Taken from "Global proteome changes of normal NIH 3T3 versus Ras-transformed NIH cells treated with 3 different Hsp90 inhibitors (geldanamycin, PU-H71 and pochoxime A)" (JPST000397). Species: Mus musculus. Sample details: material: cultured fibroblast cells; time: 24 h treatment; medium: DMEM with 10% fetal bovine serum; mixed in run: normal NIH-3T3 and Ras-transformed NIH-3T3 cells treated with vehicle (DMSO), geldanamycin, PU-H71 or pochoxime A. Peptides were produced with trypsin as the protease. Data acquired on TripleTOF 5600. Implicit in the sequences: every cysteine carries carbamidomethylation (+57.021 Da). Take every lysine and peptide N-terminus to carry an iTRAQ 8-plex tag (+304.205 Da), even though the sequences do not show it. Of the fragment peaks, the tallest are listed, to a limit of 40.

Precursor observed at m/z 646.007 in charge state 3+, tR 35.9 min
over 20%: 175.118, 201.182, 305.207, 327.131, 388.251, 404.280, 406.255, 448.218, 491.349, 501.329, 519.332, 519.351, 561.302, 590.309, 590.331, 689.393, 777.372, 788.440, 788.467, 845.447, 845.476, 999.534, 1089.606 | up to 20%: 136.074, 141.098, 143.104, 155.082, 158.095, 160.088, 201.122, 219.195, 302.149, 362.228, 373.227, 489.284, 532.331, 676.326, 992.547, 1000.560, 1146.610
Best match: VQDLTAGGITDIGSER (90%)
Modified residues: only the fixed ones
Explained intensity: 21%
Bond coverage: 7 of 15
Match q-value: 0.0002
Source protein: Alpha-taxilin (Txlna, Q6PAM1)
Position in protein: 485-500
Taxon: Mus musculus
Neutral mass: 1934.999 Da
Order taken from the database: D3-I9, G13-E15
Peak identities:
158.10	y1-NH3
175.12	y1
404.28	b1
448.22	y4
532.33	b2
561.30	y5
676.33	y6
777.37	y7